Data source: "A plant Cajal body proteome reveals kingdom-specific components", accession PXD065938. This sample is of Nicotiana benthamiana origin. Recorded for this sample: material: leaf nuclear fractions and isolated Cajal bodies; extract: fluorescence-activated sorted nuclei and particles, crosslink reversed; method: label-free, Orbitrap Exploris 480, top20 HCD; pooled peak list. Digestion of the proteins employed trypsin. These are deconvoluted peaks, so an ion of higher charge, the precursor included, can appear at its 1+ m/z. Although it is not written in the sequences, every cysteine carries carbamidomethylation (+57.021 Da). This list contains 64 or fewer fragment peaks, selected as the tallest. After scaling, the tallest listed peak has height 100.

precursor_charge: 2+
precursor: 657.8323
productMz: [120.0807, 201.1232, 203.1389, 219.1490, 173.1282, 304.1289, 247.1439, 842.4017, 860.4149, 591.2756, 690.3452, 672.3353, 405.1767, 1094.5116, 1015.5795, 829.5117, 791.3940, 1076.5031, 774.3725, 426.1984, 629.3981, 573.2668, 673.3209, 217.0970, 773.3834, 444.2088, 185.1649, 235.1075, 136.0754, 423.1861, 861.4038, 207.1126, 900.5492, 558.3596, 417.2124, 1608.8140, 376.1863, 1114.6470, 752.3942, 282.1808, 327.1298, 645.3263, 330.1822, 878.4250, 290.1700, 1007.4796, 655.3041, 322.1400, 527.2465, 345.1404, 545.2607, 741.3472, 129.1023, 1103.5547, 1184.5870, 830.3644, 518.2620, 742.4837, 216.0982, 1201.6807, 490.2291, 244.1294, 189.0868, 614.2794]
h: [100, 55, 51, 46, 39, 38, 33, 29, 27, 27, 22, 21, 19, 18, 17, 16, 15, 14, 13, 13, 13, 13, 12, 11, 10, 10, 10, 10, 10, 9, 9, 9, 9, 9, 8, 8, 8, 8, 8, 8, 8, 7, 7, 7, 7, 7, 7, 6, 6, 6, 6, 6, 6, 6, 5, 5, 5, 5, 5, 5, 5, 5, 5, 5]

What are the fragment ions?
203.1389: y2 +LA, 290.1700: y3 +S, 247.1439: b2 +FV, 376.1863: b3 +E, 490.2291: b4 +N, 591.2756: b5 +T, 690.3452: b6 +V, 791.3940: b7 +T, 878.4250: b8 +S, 573.2668: b5-H2O, 672.3353: b6-H2O, 673.3209: b6-NH3, 773.3834: b7-H2O, 774.3725: b7-NH3, 860.4149: b8-H2O, 861.4038: b8-NH3, 1007.4796: b9-H2O, 1094.5116: b10-H2O, 219.1490: a2, 173.1282: internal-TV-CO, 189.0868: internal-TS, 201.1232: internal-TV, 207.1126: internal-SF-CO, 216.0982: internal-NT, 217.0970: internal-SF-H2O, 235.1075: internal-SF, 304.1289: internal-SFS-H2O, 322.1400: internal-SFS, 327.1298: internal-ENT-H2O, 345.1404: internal-ENT, 423.1861: internal-TSFS, 444.2088: internal-VENT, 120.0807: imm F

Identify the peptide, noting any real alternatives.
FVENTVTSFSLA
P(correct): 99%
Other contenders: none close

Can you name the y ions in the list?
y2 and y3.

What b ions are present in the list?
b2, b3, b4, b5, b6, b7 and b8.

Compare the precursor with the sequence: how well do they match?
A theoretical m/z of 657.8324 puts the error at -0.2 ppm.